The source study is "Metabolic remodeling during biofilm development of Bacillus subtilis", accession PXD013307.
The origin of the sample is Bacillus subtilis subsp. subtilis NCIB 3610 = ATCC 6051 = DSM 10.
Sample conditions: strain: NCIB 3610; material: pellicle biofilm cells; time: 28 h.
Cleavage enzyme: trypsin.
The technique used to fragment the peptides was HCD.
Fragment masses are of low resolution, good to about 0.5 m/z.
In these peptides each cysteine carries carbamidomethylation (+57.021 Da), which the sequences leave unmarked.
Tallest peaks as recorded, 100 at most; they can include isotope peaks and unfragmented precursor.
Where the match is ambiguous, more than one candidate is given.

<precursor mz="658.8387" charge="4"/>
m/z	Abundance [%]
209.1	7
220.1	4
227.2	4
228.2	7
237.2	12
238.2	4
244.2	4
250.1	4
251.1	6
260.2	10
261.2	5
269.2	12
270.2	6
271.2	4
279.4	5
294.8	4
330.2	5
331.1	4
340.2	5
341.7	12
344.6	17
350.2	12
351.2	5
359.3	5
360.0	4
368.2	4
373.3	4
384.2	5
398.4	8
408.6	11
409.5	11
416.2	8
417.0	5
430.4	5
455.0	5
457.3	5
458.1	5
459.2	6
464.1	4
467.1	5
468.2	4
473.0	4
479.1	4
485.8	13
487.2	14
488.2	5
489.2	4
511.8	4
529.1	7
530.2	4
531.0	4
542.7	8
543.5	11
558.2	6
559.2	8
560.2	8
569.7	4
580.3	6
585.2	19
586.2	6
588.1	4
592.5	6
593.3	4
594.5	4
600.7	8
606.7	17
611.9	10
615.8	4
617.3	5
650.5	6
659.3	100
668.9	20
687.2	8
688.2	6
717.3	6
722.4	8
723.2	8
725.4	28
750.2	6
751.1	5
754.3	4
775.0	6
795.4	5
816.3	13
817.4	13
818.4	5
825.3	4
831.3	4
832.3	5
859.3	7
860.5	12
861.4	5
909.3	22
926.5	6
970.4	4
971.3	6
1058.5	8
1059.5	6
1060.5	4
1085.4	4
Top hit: VHIHAEEPGNVLNYAQ[+0.9840]HYGELIK, 85%; else VHIHAEEPGNVLN[+0.9840]YAQHYGELIK, 5%
Modifications: deamidation on Q16
Formula: C119H178N32O36
Monoisotopic mass: 2631.3082 Da
Precursor error: +6.7 ppm
Explained intensity: 34%
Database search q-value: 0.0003
Protein match: Protein YloV (yloV, O34751)
Position in protein: 284-306
Protein's organism: Bacillus subtilis
Measured neutral mass: 2631.326 Da
Order not fixed by the main ion series: V1-H2, Y14-Q16, G19-E20, I22-K23
Peak identities (best match):
* 209.1 = a2
* 237.2 = b2
* 244.2 = b4 2+
* 260.2 = y2
* 350.2 = b3
* 373.3 = y3
* 408.6 = b7 2+
* 457.3 = b8 2+
* 485.8 = b9 2+
* 487.2 = b4
* 488.2 = b4 13C
* 558.2 = b5
* 559.2 = y5
* 592.5 = b11 2+
* 606.7 = y16 3+
* 611.9 = y10 2+
* 668.9 = y11 2+
* 687.2 = b6
* 722.4 = y6
* 725.4 = y12 2+
* 775.0 = y13 2+
* 816.3 = b7
* 859.3 = y7
* 860.5 = y15 2+
* 909.3 = y16 2+
* 970.4 = b9